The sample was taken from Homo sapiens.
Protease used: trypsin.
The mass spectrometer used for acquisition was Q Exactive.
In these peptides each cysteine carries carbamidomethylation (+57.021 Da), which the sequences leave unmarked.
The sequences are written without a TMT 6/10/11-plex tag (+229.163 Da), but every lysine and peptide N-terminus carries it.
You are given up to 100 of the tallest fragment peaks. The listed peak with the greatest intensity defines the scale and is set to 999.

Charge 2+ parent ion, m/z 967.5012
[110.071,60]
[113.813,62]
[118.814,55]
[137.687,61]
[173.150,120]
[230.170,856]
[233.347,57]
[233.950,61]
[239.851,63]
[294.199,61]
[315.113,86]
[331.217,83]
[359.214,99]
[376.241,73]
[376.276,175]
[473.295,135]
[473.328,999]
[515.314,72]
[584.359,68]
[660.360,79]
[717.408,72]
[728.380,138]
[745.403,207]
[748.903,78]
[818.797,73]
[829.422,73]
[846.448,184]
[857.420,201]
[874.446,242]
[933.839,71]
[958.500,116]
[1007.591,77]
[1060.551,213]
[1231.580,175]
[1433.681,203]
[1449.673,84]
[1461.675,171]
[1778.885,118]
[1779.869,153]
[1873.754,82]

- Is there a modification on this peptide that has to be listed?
  No reportable modification.

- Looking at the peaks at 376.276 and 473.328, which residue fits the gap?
  The match is proline (P): gap 97.052, residue mass 97.053.

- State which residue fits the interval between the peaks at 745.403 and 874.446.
  Gap of 129.043 observed, consistent with residue mass 129.043 for glutamate (E).

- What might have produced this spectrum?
    ERTEEPMETEPK [very high]

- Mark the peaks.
  376.276 y1, 473.328 y2, 1060.551 y7, 359.214 b1, 515.314 b2, 745.403 b4, 874.446 b5, 1231.580 b8, 1461.675 b10, 584.359 y3-H2O, 728.380 b4-NH3, 857.420 b5-NH3, 331.217 a1, 717.408 a4, 846.448 a5, 1433.681 a10, 958.500 parent-H2O++, 230.170 intact tag

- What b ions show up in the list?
  b1, b2, b4, b5, b8 and b10.

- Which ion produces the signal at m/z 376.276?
  Identity of m/z 376.276: y1 - the last residue (K), charge 1+.

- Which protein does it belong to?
  Chromodomain-helicase-DNA-binding protein 4 (CHD4, Q14839), residues 1625 to 1636.